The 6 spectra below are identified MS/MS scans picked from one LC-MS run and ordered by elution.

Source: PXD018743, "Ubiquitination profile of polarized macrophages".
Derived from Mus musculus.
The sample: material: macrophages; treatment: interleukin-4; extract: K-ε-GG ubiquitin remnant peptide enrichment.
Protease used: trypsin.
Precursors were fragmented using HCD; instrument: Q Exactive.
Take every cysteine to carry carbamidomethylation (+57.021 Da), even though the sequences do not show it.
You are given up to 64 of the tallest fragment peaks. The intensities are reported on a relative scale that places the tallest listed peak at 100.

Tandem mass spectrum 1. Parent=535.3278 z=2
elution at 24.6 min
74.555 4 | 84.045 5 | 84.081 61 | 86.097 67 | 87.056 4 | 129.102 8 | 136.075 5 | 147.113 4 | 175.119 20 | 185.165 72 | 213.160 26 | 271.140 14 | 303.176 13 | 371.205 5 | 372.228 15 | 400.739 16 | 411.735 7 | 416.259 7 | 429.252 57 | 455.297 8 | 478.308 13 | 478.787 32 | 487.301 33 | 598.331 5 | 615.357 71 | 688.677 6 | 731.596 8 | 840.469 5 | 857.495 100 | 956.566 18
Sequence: IVK(gg)QALQR, firm, 99%
Mods: a diglycine remnant of ubiquitin on K3; Elemental formula: C46H84N16O13; Monoisotopic mass: 1068.6404 Da; Order taken from the database: none
Identified fragments:
y1 175.119
y2 303.176
y3 416.259
y4 487.301
y5 615.357
y6 857.495
y6^2+ 429.252
y7 956.566
y7^2+ 478.787
b2 213.160
b3 455.297
y5-NH3 598.331
y6-NH3 840.469
a2 185.165
int K(gg)Q 371.205
imm(Q-NH3) 84.045
imm(L/I) 86.097

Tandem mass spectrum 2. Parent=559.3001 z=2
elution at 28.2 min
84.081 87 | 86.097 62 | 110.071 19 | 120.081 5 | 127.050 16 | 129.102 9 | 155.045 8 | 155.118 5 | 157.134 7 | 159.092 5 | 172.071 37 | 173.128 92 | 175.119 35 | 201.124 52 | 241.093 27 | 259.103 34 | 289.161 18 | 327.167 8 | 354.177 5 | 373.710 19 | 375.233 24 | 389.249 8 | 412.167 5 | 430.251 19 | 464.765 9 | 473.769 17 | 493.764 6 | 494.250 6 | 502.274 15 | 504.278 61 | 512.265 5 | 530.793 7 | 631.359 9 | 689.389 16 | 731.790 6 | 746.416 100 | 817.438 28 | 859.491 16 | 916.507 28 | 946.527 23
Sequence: GNSIK(gg)ESIR, firm, 99%
Mods: a diglycine remnant of ubiquitin on K5; Elemental formula: C45H80N16O17; Monoisotopic mass: 1116.5887 Da; Order taken from the database: S7-I8
Identified fragments:
y1 175.119
y3 375.233
y4 504.278
y5 746.416
y5^2+ 373.710
y6 859.491
y6^2+ 430.251
y7 946.527
y7^2+ 473.769
y8^2+ 530.793
b2 172.071
b3 259.103
y7-H2O^2+ 464.765
b2-NH3 155.045
b3-H2O 241.093
b4-H2O 354.177
int SI-CO 173.128
int SI 201.124
imm(L/I) 86.097

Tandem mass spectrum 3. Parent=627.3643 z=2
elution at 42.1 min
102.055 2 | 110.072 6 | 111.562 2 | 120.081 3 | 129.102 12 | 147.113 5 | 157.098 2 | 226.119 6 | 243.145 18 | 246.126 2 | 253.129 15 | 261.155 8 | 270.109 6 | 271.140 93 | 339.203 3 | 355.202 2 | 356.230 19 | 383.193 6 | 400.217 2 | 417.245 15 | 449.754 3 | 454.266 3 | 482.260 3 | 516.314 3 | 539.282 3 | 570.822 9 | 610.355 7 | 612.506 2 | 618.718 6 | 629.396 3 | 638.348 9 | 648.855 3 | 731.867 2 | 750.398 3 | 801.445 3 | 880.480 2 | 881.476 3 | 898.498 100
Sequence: LK(gg)PGDLVGVNK, firm, 99%
Mods: a diglycine remnant of ubiquitin on K2; Elemental formula: C55H96N16O17; Monoisotopic mass: 1252.7139 Da; Order taken from the database: G4-D5, G8-V9
Identified fragments:
y1 147.113
y2 261.155
y4 417.245
y5 516.314
y6 629.396
y8 801.445
y9 898.498
y9^2+ 449.754
y10^2+ 570.822
b2 356.230
y1-H2O 129.102
y2-H2O 243.145
y4-NH3 400.217
y9-H2O 880.480
y9-NH3 881.476
b2-NH3 339.203
int VG 157.098
int PGD 270.109
int GVN 271.140
int PGDL 383.193
int PGDLV 482.260
int PGDLVG 539.282

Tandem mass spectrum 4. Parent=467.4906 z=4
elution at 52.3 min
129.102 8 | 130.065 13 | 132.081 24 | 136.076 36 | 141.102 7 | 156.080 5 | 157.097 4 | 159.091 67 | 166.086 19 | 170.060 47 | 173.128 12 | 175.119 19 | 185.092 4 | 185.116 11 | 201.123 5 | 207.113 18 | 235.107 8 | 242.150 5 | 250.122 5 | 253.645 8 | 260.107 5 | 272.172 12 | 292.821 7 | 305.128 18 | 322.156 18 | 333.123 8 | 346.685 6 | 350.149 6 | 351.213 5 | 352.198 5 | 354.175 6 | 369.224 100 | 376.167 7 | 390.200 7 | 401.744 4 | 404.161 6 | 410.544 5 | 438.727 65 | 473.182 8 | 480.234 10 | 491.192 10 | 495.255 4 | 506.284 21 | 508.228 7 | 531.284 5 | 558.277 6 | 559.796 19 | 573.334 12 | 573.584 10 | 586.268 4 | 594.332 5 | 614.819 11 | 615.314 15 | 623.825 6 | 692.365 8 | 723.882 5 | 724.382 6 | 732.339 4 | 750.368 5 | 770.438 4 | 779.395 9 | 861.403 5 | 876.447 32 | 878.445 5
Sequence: WYASLQK(gg)PSWHPPR, firm, 99%
Mods: a diglycine remnant of ubiquitin on K7; Elemental formula: C88H123N25O21; Monoisotopic mass: 1865.9325 Da; Order taken from the database: W1-Y2, S4-L5
Identified fragments:
y1 175.119
y2 272.172
y3 369.224
y3^2+ 185.116
y4 506.284
y4^2+ 253.645
y5 692.365
y5^2+ 346.685
y6 779.395
y6^2+ 390.200
y7 876.447
y7^2+ 438.727
y7^3+ 292.821
y8^2+ 559.796
y9^2+ 623.825
y11^2+ 723.882
b2 350.149
y3-H2O 351.213
y3-NH3 352.198
y9-H2O^2+ 614.819
y9-NH3^2+ 615.314
b6-NH3 732.339
a2 322.156
int PS-CO 157.097
int SL-CO 173.128
int PS 185.092
int SL 201.123
int YA-CO 207.113
int YA 235.107
int LQ 242.150
int PSWH 508.228
imm(Y) 136.076
imm(W) 159.091
y11^2+ M+1 724.382

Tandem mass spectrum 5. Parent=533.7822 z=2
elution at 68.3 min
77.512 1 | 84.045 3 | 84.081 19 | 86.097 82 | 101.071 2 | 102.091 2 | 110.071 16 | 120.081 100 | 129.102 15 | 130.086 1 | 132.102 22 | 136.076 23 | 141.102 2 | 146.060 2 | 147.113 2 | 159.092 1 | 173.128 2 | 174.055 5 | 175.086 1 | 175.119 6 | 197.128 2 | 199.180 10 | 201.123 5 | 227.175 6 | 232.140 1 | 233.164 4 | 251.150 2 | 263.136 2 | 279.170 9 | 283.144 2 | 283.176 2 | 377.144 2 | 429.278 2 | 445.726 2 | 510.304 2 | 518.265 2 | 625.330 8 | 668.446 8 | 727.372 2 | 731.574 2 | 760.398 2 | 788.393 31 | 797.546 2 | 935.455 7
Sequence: K(gg)PVADYFL, firm, 99%
Mods: a diglycine remnant of ubiquitin on K1; Elemental formula: C51H75N11O14; Monoisotopic mass: 1065.5495 Da; Order taken from the database: K1-P2, V3-A4
Identified fragments:
y1 132.102
y2 279.170
y6 727.372
b4 510.304
b5 625.330
b6 788.393
b7 935.455
a6 760.398
int PV 197.128
imm(L/I) 86.097
imm(F) 120.081
imm(Y) 136.076

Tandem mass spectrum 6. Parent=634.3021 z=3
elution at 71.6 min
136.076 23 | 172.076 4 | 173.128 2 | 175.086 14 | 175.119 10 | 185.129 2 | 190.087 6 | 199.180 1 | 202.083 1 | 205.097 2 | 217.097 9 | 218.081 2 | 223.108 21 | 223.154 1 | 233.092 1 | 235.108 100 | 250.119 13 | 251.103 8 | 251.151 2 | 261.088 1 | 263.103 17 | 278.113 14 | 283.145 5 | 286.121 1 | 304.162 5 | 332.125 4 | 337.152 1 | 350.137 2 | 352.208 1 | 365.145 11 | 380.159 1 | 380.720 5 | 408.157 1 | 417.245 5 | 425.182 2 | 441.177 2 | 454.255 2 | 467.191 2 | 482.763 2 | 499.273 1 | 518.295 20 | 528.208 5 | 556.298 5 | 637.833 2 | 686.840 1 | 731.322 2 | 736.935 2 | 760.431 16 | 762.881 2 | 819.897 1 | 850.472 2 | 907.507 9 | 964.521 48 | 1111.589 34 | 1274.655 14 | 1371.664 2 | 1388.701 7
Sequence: DFSYNYFGFK(gg)TLER, firm, 99%
Mods: a diglycine remnant of ubiquitin on K10; Elemental formula: C89H121N21O26; Monoisotopic mass: 1899.8792 Da; Order taken from the database: D1-F2
Identified fragments:
y1 175.119
y2 304.162
y3 417.245
y4 518.295
y5 760.431
y5^2+ 380.720
y6 907.507
y6^2+ 454.255
y7 964.521
y7^2+ 482.763
y8 1111.589
y8^2+ 556.298
y9 1274.655
y9^2+ 637.833
y10 1388.701
y12^2+ 819.897
b2 263.103
b3 350.137
y10-NH3 1371.664
b3-H2O 332.125
a2 235.108
int FG 205.097
int SY-CO 223.108
int SY-H2O 233.092
int YN-CO 250.119
int SY 251.103
int YN 278.113
int SYN 365.145
int NYF 425.182
int YNY 441.177
int SYNY 528.208
imm(Y) 136.076